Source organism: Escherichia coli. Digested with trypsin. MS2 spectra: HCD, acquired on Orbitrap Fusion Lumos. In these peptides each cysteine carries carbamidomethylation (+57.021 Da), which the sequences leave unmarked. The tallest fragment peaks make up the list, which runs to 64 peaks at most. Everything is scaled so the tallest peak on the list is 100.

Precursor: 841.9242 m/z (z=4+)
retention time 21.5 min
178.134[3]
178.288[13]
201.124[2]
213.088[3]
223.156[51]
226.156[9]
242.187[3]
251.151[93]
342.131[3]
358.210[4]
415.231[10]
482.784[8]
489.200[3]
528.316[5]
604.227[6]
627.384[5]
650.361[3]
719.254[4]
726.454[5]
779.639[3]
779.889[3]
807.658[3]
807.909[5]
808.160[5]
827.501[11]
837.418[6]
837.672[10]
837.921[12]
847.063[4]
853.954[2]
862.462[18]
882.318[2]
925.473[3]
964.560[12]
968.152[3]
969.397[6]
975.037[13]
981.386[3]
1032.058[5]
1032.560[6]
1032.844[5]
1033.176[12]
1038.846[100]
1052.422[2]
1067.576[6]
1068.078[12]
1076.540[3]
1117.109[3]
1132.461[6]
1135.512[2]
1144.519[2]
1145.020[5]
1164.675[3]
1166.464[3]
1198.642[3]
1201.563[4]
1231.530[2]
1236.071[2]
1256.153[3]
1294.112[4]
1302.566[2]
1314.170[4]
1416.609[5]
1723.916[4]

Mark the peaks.
358.210,y4
415.231,y5
528.316,y6
627.384,y7
726.454,y8
827.501,y9
964.560,y10
482.784,y10²⁺
1164.675,y12
1723.916,y17
862.462,y17²⁺
975.037,y19²⁺
650.361,y19³⁺
1032.058,y20²⁺
1067.576,y21²⁺
1117.109,y22²⁺
1198.642,y23²⁺
1256.153,y24²⁺
968.152,y27³⁺
1038.846,y29³⁺
1076.540,y30³⁺
807.658,y30⁴⁺
251.151,b2
969.397,b8
1132.461,b9
1231.530,b10
1302.566,b11
1416.609,b12
1144.519,b20²⁺
853.954,y17-NH3²⁺
1135.512,b20-H2O²⁺
223.156,a2
837.418,precursor-H2O⁴⁺
837.672,precursor-NH3⁴⁺
201.124,SI internal
213.088,PD internal
226.156,PK internal
342.131,PDE internal
489.200,PDEF internal
604.227,PDEFD internal
719.254,PDEFDD internal
807.909,y30⁴⁺+i
808.160,y30⁴⁺+2i
837.921,precursor-NH3⁴⁺+i
1032.560,y20²⁺+i
1068.078,y21²⁺+i
1145.020,b20²⁺+i

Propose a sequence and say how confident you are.
HLPDEFDDYVANPKPNGYQSIHTVVLGPGGK (confidence 99%)